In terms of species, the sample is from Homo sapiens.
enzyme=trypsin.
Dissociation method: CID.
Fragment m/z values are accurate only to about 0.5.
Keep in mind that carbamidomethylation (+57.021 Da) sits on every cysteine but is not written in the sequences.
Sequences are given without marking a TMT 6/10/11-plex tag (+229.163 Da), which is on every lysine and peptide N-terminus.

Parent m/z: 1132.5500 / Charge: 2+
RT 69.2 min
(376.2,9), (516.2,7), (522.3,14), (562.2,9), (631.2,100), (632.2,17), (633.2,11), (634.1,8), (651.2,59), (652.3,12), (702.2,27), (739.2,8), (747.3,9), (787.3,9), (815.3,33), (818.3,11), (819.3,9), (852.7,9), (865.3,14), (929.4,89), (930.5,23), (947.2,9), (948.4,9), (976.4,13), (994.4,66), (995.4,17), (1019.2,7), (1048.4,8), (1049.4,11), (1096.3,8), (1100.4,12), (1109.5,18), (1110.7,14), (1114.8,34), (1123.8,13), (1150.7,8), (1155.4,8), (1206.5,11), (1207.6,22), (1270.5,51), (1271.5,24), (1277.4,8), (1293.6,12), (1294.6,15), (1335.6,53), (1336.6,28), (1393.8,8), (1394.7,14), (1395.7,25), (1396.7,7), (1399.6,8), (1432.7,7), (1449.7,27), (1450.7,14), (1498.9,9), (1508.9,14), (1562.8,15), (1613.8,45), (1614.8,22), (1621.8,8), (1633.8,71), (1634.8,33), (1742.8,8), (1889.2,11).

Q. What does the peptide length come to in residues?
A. 18 residues in total.

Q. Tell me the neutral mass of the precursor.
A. Evaluating 2 × (m/z − 1.00728) gives 2263.085 Da.

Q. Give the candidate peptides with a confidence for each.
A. GTQDALNPEDEVDEFLSR (0.99)

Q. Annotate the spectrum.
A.
- 516.2: b3
- 522.3: y4
- 631.2: b4
- 632.2: b4 M+1
- 651.2: y5
- 652.3: y5 M+1
- 702.2: b5
- 787.3: a6
- 815.3: b6
- 865.3: y7
- 929.4: b7
- 930.5: b7 M+1
- 976.4: y8-H2O
- 994.4: y8
- 995.4: y8 M+1
- 1109.5: y9
- 1110.7: y9 M+1
- 1123.8: p-H2O 2+
- 1155.4: b9
- 1270.5: b10
- 1271.5: b10 M+1
- 1335.6: y11
- 1336.6: y11 M+1
- 1399.6: b11
- 1432.7: y12-NH3
- 1449.7: y12
- 1450.7: y12 M+1
- 1498.9: b12
- 1562.8: y13
- 1613.8: b13
- 1614.8: b13 M+1
- 1633.8: y14
- 1634.8: y14 M+1
- 1742.8: b14

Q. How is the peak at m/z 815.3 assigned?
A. m/z 815.3 is labelled b6, which refers to the first 6 residues (GTQDAL), charge 1+.